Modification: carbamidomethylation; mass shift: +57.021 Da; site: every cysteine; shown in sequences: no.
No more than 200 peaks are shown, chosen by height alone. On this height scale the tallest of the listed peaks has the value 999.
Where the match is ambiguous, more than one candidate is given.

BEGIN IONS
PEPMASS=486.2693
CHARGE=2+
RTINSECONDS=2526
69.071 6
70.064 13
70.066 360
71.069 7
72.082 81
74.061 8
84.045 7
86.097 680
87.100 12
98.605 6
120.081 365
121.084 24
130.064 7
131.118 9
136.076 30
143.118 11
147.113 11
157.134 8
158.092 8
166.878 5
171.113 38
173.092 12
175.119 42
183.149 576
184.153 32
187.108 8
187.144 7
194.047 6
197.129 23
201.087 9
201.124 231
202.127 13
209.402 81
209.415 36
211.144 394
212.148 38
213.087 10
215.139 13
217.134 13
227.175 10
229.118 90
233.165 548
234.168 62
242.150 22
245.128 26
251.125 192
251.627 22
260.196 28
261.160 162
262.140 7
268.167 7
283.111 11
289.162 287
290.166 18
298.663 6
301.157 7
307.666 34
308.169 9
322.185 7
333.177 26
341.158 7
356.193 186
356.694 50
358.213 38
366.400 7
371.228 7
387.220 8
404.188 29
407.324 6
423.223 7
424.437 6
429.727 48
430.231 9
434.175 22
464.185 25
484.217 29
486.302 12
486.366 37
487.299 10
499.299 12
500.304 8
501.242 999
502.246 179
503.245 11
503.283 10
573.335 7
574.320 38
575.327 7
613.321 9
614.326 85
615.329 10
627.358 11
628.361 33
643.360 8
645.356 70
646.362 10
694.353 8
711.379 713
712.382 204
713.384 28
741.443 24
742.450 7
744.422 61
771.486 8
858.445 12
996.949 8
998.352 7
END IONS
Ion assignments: 175.119 (y1 +R) | 289.162 (y3 +GG) | 404.188 (y4 +D) | 501.242 (y5 +P) | 251.125 (y5++) | 614.326 (y6 +L) | 307.666 (y6++) | 711.379 (y7 +P) | 356.193 (y7++) | 858.445 (y8 +F) | 429.727 (y8++) | 261.160 (b2 +IF) | 358.213 (b3 +P) | 158.092 (y1-NH3) | 484.217 (y5-NH3) | 298.663 (y6-H2O++) | 694.353 (y7-NH3) | 233.165 (a2) | 183.149 (PL-CO internal) | 211.144 (PL internal) | 213.087 (PD internal) | 217.134 (FP-CO internal) | 245.128 (FP internal) | 423.223 (PLPD internal) | 70.066 (immonium P) | 86.097 (immonium L/I) | 120.081 (immonium F) | 71.069 (immonium P iso1) | 87.100 (immonium L/I iso1) | 121.084 (immonium F iso1) | 184.153 (PL-CO internal iso1) | 212.148 (PL internal iso1) | 234.168 (a2 iso1) | 251.627 (y5++ iso1) | 290.166 (y3 iso1) | 308.169 (y6++ iso1) | 356.694 (y7++ iso1) | 430.231 (y8++ iso1) | 502.246 (y5 iso1) | 503.245 (y5 iso2) | 615.329 (y6 iso1) | 712.382 (y7 iso1) | 713.384 (y7 iso2)
Matches:
#1 IFPLPDGGR, probability 0.99
Share of listed intensity explained: 83%; Backbone bonds with an ion: 7 of 8; Organism: Synechocystis sp.; Order taken from the database: none

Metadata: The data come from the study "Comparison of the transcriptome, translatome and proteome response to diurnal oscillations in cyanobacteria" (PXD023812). The biological source of the sample is Synechocystis sp. PCC 6803 substr. GT-I. Experimental condition: strain: PCC 6803 substrain GT-I; material: cells; medium: BG-11; setting: turbidostat photobioreactor, artificial day-night light regime, 7% CO2. The protein sample was treated with trypsin for digestion. The instrument was Q Exactive HF, and the fragmentation method was HCD.